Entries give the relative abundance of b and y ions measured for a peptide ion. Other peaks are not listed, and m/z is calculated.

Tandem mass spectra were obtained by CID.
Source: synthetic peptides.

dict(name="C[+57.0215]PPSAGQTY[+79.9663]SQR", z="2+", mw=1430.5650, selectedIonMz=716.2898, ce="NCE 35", peak_list=[
    (258.091,3,"b2"),
    (303.178,2,"y2"),
    (355.143,9,"b3"),
    (390.210,9,"y3"),
    (442.175,5,"b4"),
    (495.706,12,"y8++"),
    (513.213,17,"b5"),
    (539.222,4,"y9++"),
    (570.234,5,"b6"),
    (587.748,100,"y10++"),
    (633.239,13,"y4"),
    (636.274,26,"y11++"),
    (698.293,57,"b7"),
    (734.287,16,"y5"),
    (799.340,1,"b8"),
    (862.345,2,"y6"),
    (919.367,45,"y7"),
    (990.404,25,"y8"),
    (1042.370,4,"b9"),
    (1077.436,9,"y9"),
    (1129.402,1,"b10"),
    (1174.489,35,"y10"),
    (1257.461,2,"b11")
])

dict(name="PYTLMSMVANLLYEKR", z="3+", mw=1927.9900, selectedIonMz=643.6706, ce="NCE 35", peak_list=[
    (261.123,7,"b2"),
    (303.214,9,"y2"),
    (354.706,1,"y5++"),
    (362.171,5,"b3"),
    (411.248,1,"y6++"),
    (432.257,2,"y3"),
    (468.269,2,"y7++"),
    (475.255,2,"b4"),
    (503.788,2,"y8++"),
    (553.322,3,"y9++"),
    (595.320,11,"y4"),
    (606.296,4,"b5"),
    (618.842,3,"y10++"),
    (662.358,8,"y11++"),
    (693.328,1,"b6"),
    (708.404,9,"y5"),
    (727.878,28,"y12++"),
    (784.420,22,"y13++"),
    (821.488,2,"y6"),
    (824.368,2,"b7"),
    (834.944,100,"y14++"),
    (916.476,20,"y15++"),
    (923.437,1,"b8"),
    (935.531,3,"y7"),
    (1006.568,3,"y8"),
    (1105.636,1,"y9"),
    (1108.517,1,"b10")
])

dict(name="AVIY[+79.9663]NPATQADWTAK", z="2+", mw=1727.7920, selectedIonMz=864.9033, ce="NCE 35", peak_list=[
    (284.197,5,"b3"),
    (319.198,8,"y3"),
    (505.277,14,"y4"),
    (527.227,20,"b4"),
    (544.772,3,"y10++"),
    (601.794,3,"y11++"),
    (620.304,18,"y5"),
    (641.269,32,"b5"),
    (691.341,31,"y6"),
    (723.308,4,"y12++"),
    (738.322,3,"b6"),
    (779.851,50,"y13++"),
    (809.359,14,"b7"),
    (819.400,23,"y7"),
    (829.385,45,"y14++"),
    (910.407,6,"b8"),
    (920.447,35,"y8"),
    (991.484,7,"y9"),
    (1038.466,15,"b9"),
    (1088.537,100,"y10"),
    (1109.503,12,"b10"),
    (1202.580,51,"y11"),
    (1224.530,11,"b11"),
    (1410.609,9,"b12"),
    (1445.610,20,"y12"),
    (1511.657,3,"b13"),
    (1558.694,3,"y13"),
    (1582.694,4,"b14")
])

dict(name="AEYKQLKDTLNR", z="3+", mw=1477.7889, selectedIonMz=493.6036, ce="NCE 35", peak_list=[
    (175.119,4,"y1"),
    (201.087,14,"b2"),
    (289.162,4,"y2"),
    (364.150,2,"b3"),
    (367.198,1,"b6++"),
    (373.711,6,"y6++"),
    (402.246,13,"y3"),
    (430.253,4,"y7++"),
    (431.245,6,"b7++"),
    (503.294,25,"y4"),
    (539.282,3,"b9++"),
    (558.330,19,"y9++"),
    (595.824,2,"b10++"),
    (618.321,58,"y5"),
    (620.304,6,"b5"),
    (639.862,100,"y10++"),
    (652.846,2,"b11++"),
    (704.383,13,"y11++"),
    (733.388,12,"b6"),
    (746.416,6,"y6"),
    (859.500,4,"y7"),
    (861.483,2,"b7"),
    (987.558,3,"y8")
])

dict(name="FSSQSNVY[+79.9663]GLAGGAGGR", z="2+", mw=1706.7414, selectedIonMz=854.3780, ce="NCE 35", peak_list=[
    (289.162,11,"y3"),
    (360.199,6,"y4"),
    (417.220,12,"y5"),
    (450.198,6,"b4"),
    (474.242,61,"y6"),
    (529.245,2,"y11++"),
    (537.230,3,"b5"),
    (545.279,62,"y7"),
    (586.266,2,"y12++"),
    (629.782,2,"y13++"),
    (651.273,5,"b6"),
    (658.363,7,"y8"),
    (693.812,10,"y14++"),
    (715.385,68,"y9"),
    (737.328,28,"y15++"),
    (750.342,18,"b7"),
    (780.844,4,"y16++"),
    (958.414,100,"y10"),
    (993.371,16,"b8"),
    (1050.393,3,"b9"),
    (1057.483,29,"y11"),
    (1163.477,21,"b10"),
    (1171.526,28,"y12"),
    (1234.514,22,"b11"),
    (1258.558,41,"y13"),
    (1291.535,6,"b12"),
    (1348.557,4,"b13"),
    (1419.594,13,"b14"),
    (1473.648,1,"y15"),
    (1476.615,3,"b15"),
    (1533.637,3,"b16")
])

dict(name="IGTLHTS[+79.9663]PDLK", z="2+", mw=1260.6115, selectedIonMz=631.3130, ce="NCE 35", peak_list=[
    (260.197,81,"y2"),
    (261.655,4,"b5++"),
    (272.160,10,"b3"),
    (312.179,1,"b6++"),
    (320.141,1,"y5++"),
    (370.665,3,"y6++"),
    (375.224,3,"y3"),
    (385.245,7,"b4"),
    (395.678,7,"b7++"),
    (439.194,20,"y7++"),
    (444.205,5,"b8++"),
    (472.277,100,"y4"),
    (495.736,11,"y8++"),
    (501.718,8,"b9++"),
    (522.303,49,"b5"),
    (546.260,27,"y9++"),
    (558.260,8,"b10++"),
    (574.771,35,"y10++"),
    (623.351,23,"b6"),
    (639.275,8,"y5"),
    (740.323,36,"y6"),
    (790.349,16,"b7"),
    (877.382,35,"y7"),
    (887.402,8,"b8"),
    (990.466,2,"y8"),
    (1002.429,72,"b9"),
    (1115.513,28,"b10")
])

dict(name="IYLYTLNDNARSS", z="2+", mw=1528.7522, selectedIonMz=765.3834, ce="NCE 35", peak_list=[
    (277.155,29,"b2"),
    (325.149,1,"y6++"),
    (349.183,20,"y3"),
    (390.239,35,"b3"),
    (420.220,11,"y4"),
    (489.236,3,"y9++"),
    (534.263,46,"y5"),
    (553.302,20,"b4"),
    (570.768,8,"y10++"),
    (627.310,43,"y11++"),
    (649.290,38,"y6"),
    (654.350,20,"b5"),
    (669.346,100,"b11++"),
    (708.841,11,"y12++"),
    (712.862,57,"b12++"),
    (876.417,52,"y8"),
    (881.477,14,"b7"),
    (977.465,94,"y9"),
    (996.504,9,"b8"),
    (1110.547,6,"b9"),
    (1140.528,66,"y10"),
    (1181.584,10,"b10"),
    (1253.612,36,"y11"),
    (1337.685,12,"b11"),
    (1416.675,1,"y12")
])

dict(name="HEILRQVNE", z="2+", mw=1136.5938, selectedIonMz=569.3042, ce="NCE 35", peak_list=[
    (262.103,9,"y2"),
    (267.109,45,"b2"),
    (323.169,1,"y5++"),
    (325.193,3,"b5++"),
    (380.193,21,"b3"),
    (389.222,12,"b6++"),
    (436.253,1,"y7++"),
    (438.756,41,"b7++"),
    (489.230,5,"y4"),
    (493.277,12,"b4"),
    (495.778,95,"b8++"),
    (500.775,3,"y8++"),
    (645.331,21,"y5"),
    (649.378,8,"b5"),
    (758.416,43,"y6"),
    (777.437,8,"b6"),
    (871.500,100,"y7"),
    (876.505,24,"b7"),
    (990.548,3,"b8"),
    (1000.542,36,"y8")
])

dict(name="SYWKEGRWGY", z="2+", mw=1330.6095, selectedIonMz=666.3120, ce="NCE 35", peak_list=[
    (251.103,6,"b2"),
    (425.182,4,"y3"),
    (437.182,10,"b3"),
    (448.225,10,"y7++"),
    (454.225,2,"b7++"),
    (541.264,92,"y8++"),
    (547.264,4,"b8++"),
    (565.277,3,"b4"),
    (575.775,9,"b9++"),
    (581.283,4,"y4"),
    (622.796,10,"y9++"),
    (638.305,61,"y5"),
    (694.320,14,"b5"),
    (751.341,1,"b6"),
    (767.347,100,"y6"),
    (895.442,51,"y7"),
    (907.442,11,"b7"),
    (1081.521,15,"y8")
])

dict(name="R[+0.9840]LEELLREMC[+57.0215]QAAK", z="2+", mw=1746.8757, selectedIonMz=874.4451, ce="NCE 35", peak_list=[
    (271.176,1,"b2"),
    (289.187,4,"y3"),
    (400.219,3,"b3"),
    (417.246,2,"y4"),
    (529.262,2,"b4"),
    (577.276,8,"y5"),
    (610.318,4,"y10++"),
    (642.346,2,"b5"),
    (666.326,3,"b10++"),
    (674.839,16,"y11++"),
    (708.317,7,"y6"),
    (730.355,6,"b11++"),
    (739.361,11,"y12++"),
    (755.430,1,"b6"),
    (765.874,16,"b12++"),
    (795.903,100,"y13++"),
    (801.392,5,"b13++"),
    (837.359,8,"y7"),
    (911.531,3,"b7"),
    (993.460,8,"y8"),
    (1040.573,6,"b8"),
    (1106.545,6,"y9"),
    (1171.614,8,"b9"),
    (1219.629,7,"y10"),
    (1331.645,4,"b10"),
    (1348.671,5,"y11"),
    (1459.703,4,"b11"),
    (1477.714,3,"y12"),
    (1530.740,7,"b12"),
    (1590.798,1,"y13"),
    (1601.777,7,"b13")
])

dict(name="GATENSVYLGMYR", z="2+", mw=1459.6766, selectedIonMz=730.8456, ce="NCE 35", peak_list=[
    (230.114,1,"b3"),
    (338.182,17,"y2"),
    (359.156,2,"b4"),
    (469.223,16,"y3"),
    (473.199,4,"b5"),
    (526.244,88,"y4"),
    (560.231,6,"b6"),
    (616.292,4,"y10++"),
    (639.328,40,"y5"),
    (659.299,19,"b7"),
    (666.816,21,"y11++"),
    (702.335,1,"y12++"),
    (802.392,100,"y6"),
    (822.363,11,"b8"),
    (901.460,28,"y7"),
    (935.447,27,"b9"),
    (988.492,24,"y8"),
    (992.468,6,"b10"),
    (1102.535,22,"y9"),
    (1123.509,10,"b11"),
    (1231.578,4,"y10"),
    (1286.572,4,"b12")
])

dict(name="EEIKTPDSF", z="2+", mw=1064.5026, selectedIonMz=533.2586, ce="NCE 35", peak_list=[
    (166.086,51,"y1"),
    (253.118,20,"y2"),
    (259.092,8,"b2"),
    (349.690,2,"b6++"),
    (368.145,8,"y3"),
    (372.177,5,"b3"),
    (404.216,20,"y7++"),
    (407.203,5,"b7++"),
    (450.719,56,"b8++"),
    (465.198,74,"y4"),
    (500.271,3,"b4"),
    (566.246,98,"y5"),
    (601.319,3,"b5"),
    (694.341,100,"y6"),
    (807.425,21,"y7"),
    (900.431,52,"b8")
])

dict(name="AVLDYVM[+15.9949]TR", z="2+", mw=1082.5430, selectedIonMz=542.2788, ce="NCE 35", peak_list=[
    (171.113,11,"b2"),
    (175.119,1,"y1"),
    (276.167,6,"y2"),
    (284.197,11,"b3"),
    (343.171,2,"y5++"),
    (399.224,12,"b4"),
    (400.684,2,"y6++"),
    (423.202,22,"y3"),
    (457.226,100,"y7++"),
    (506.760,4,"y8++"),
    (522.270,34,"y4"),
    (562.287,15,"b5"),
    (661.356,11,"b6"),
    (685.334,31,"y5"),
    (800.361,46,"y6"),
    (808.391,4,"b7"),
    (909.439,2,"b8"),
    (913.445,50,"y7")
])

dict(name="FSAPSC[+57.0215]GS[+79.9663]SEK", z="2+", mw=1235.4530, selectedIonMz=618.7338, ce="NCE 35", peak_list=[
    (235.108,8,"b2"),
    (276.155,2,"y2"),
    (306.145,8,"b3"),
    (363.187,3,"y3"),
    (374.123,2,"y6++"),
    (403.198,1,"b4"),
    (417.639,25,"y7++"),
    (466.165,39,"y8++"),
    (490.230,5,"b5"),
    (501.684,68,"y9++"),
    (530.186,3,"y4"),
    (545.200,9,"y10++"),
    (587.207,44,"y5"),
    (650.260,3,"b6"),
    (707.282,3,"b7"),
    (747.238,4,"y6"),
    (834.270,13,"y7"),
    (931.323,100,"y8"),
    (961.312,1,"b9"),
    (1002.360,12,"y9"),
    (1089.392,6,"y10"),
    (1090.355,3,"b10")
])